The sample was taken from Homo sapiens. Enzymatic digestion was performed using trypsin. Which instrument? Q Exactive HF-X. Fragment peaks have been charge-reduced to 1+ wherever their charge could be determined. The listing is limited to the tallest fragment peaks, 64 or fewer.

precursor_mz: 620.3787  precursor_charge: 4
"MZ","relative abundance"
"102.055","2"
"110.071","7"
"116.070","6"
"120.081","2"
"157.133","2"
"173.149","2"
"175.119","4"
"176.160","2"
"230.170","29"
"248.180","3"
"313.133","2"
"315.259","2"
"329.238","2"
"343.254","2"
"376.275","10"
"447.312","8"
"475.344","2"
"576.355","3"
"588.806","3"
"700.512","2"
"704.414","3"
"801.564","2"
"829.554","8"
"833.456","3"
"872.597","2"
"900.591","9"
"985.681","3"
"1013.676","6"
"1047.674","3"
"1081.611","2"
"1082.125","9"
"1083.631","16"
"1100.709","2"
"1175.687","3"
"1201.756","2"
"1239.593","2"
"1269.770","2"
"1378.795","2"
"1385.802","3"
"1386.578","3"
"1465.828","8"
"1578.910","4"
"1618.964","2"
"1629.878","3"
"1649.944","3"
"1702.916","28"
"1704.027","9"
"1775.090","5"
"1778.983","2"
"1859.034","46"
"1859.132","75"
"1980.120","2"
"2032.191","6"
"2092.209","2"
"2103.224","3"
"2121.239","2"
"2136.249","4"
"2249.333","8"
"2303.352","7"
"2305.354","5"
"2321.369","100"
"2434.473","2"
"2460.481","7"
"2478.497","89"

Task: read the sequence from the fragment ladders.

The precursor is at m/z 620.3787, its charge is 4+, and its neutral mass is 2477.486 Da.

y series, read from the C-terminus, beginning at water plus a proton (19.018):
y1 376.275: +357.257 = K(+229.16)
y2 447.312: +71.037 = A
y3 576.355: +129.043 = E
y4 704.414: +128.059 = Q
y5 833.456: +129.042 = E
y 1378.795: +545.339 = an open gap
y 1465.828: +87.033 = S
y 1578.910: +113.082 = L/I
y 1649.944: +71.034 = A
y 1778.983: +129.039 = E
y 2136.249: +357.266 = K(+229.16)
Last y -> MH+ (whole peptide): 342.24 = L/I with the terminal +229.16

The b ladder begins at 1.007 (a proton) and is read from the N-terminus:
b1 343.254: +342.247 = L/I with the terminal +229.16
b2 700.512: +357.258 = K(+229.16)
b3 829.554: +129.042 = E
b4 900.591: +71.037 = A
b5 1013.676: +113.085 = L/I
b6 1100.709: +87.033 = S
b7 1201.756: +101.047 = T
b 1775.090: +573.334 = an open gap
b 2032.191: +257.101 = tentatively A + W, or C(+57.02) + P, or E + Q, order unknown
b 2103.224: +71.033 = A
The last b ion falls 357.26 short of MH+ minus water, which corresponds to K(+229.16)

b 1201.756 plus y 833.456 differs from the neutral mass plus two protons by 444.29 = tentatively K(+229.16) + S, order unknown

Reading, N- to C-terminus: (+229.16)-LK(+229.16)EALST<444.29>EQEAK(+229.16) (unresolved stretches are given as masses). L is written for L/I.

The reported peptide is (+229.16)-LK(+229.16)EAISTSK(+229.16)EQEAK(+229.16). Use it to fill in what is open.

SK(+229.16) weighs 444.290, for the gap of 444.29.
Its calculated mass is 2477.488 Da, and the precursor gives 2477.486.

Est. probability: 99%
Identified fragments: 376.275 [y1]; 447.312 [y2]; 576.355 [y3]; 704.414 [y4]; 833.456 [y5]; 1378.795 [y8]; 1465.828 [y9]; 1578.910 [y10]; 1649.944 [y11]; 1778.983 [y12]; 2136.249 [y13]; 343.254 [b1]; 700.512 [b2]; 829.554 [b3]; 900.591 [b4]; 1013.676 [b5]; 1100.709 [b6]; 1201.756 [b7]; 1775.090 [b10]; 2032.191 [b12]; 2103.224 [b13]; 315.259 [a1]; 801.564 [a3]; 872.597 [a4]; 985.681 [a5]; 2478.497 [precursor]; 102.055 [Imm-E]; 230.170 [intact tag]